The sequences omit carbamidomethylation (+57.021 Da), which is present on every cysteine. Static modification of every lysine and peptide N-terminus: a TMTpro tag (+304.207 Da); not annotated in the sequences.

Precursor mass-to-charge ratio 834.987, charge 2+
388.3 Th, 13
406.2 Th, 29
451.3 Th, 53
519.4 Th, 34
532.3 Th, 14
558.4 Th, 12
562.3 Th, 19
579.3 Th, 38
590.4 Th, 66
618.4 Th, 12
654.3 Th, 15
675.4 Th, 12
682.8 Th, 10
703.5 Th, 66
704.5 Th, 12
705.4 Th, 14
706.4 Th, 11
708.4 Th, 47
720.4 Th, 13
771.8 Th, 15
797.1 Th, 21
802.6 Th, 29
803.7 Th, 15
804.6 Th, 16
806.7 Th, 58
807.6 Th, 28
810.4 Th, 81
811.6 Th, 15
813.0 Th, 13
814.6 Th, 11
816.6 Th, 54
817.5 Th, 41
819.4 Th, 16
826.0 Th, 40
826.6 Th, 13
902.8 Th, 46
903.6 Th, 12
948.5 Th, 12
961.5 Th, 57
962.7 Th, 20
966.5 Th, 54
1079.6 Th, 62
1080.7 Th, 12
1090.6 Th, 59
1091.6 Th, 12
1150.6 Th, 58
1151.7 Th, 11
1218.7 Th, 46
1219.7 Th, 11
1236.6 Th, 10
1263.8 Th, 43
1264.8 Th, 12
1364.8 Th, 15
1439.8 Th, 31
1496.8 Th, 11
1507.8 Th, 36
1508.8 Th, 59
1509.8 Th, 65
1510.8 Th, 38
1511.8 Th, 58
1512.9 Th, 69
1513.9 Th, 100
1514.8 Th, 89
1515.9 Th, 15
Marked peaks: [(451.3, "y1+"), (579.3, "y2+"), (708.4, "y3+"), (966.5, "y5+"), (1079.6, "y6+"), (1150.6, "y7+"), (1263.8, "y8+"), (406.2, "b1+"), (519.4, "b2+"), (590.4, "b3+"), (703.5, "b4+"), (961.5, "b6+"), (1090.6, "b7+"), (1218.7, "b8+"), (819.4, "y4-H2O+"), (948.5, "y5-H2O+"), (814.6, "b5-H2O+"), (804.6, "a5+"), (562.3, "a3+ or y2-NH3+"), (826.0, "p-H2O++"), (704.5, "b4+ isotope"), (962.7, "b6+ isotope"), (1080.7, "y6+ isotope"), (1091.6, "b7+ isotope"), (1151.7, "y7+ isotope"), (1219.7, "b8+ isotope"), (1264.8, "y8+ isotope")]
Likeliest peptide: TLALEEEQK
Confidence: 0.99
Elemental formula: C61[13C]14H127N13[15N]4O24
Monoisotopic mass: 1667.9591 Da
Explained intensity: 44%
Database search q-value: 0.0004
Protein match: Protein-cysteine N-palmitoyltransferase HHAT-like protein (HHATL, Q9HCP6)
Precursor neutral mass: 1667.959 Da

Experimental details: The sample material stems from Homo sapiens. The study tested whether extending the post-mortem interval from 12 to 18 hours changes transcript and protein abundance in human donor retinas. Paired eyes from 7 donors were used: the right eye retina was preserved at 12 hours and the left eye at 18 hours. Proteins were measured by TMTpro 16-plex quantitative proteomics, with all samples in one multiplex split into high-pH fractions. Experimental condition: material: retina (macular punch inferior to fovea); mixed in multiplex: post-mortem interval 12 h and 18 h, 7 donors; fraction: high pH fraction 21% acetonitrile. The protease used was trypsin. For these measurements the instrument was Orbitrap Eclipse and fragmentation was done by CID. Fragment m/z values are accurate only to about 0.5.